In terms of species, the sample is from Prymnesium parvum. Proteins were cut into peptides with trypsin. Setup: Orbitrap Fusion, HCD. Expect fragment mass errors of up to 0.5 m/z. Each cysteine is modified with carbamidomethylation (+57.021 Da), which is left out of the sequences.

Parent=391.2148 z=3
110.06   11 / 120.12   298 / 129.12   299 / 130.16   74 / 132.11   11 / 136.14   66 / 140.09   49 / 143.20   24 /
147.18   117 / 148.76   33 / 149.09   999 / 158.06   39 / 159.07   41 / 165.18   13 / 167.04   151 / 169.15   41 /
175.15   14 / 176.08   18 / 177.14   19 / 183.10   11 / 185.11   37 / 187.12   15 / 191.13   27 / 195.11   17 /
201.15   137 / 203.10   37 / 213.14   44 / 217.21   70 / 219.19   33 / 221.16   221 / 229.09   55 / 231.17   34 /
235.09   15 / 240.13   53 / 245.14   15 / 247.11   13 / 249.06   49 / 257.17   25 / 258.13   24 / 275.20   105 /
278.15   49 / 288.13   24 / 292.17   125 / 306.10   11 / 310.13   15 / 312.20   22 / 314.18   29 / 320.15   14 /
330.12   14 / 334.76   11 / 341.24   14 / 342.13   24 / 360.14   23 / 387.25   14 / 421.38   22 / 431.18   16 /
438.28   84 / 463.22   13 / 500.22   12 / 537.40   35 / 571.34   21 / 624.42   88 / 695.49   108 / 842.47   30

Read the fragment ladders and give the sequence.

The precursor ion (m/z 391.2148, charge 3+) has a neutral mass of 1170.623 Da.

From the C-terminus, the y series, with water plus one proton (19.018) as its origin:
y1 147.18: +128.16 = K/Q
y2 275.20: +128.02 = K/Q
y3 438.28: +163.08 = Y
y4 537.40: +99.12 = V
y5 624.42: +87.02 = S
y6 695.49: +71.07 = A
y7 842.47: +146.98 = F
Delta (MH+ - last y): 329.16 = a gap, left open

From these steps alone: {329.16}FASVY(K/Q)(K/Q).

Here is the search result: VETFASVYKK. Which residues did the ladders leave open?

VET accounts for the 329.16 gap (calc. 329.159).
The whole peptide comes to 1170.628 Da, against 1170.623 measured.

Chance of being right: 99%
Peak identities:
129.12 → y1-H2O
120.12 → imm. F
201.15 → a2
147.18 → y1
695.49 → y6
275.20 → y2
624.42 → y5
438.28 → y3
136.14 → imm. Y
229.09 → b2
537.40 → y4
842.47 → y7
257.17 → y2-H2O
312.20 → b3-H2O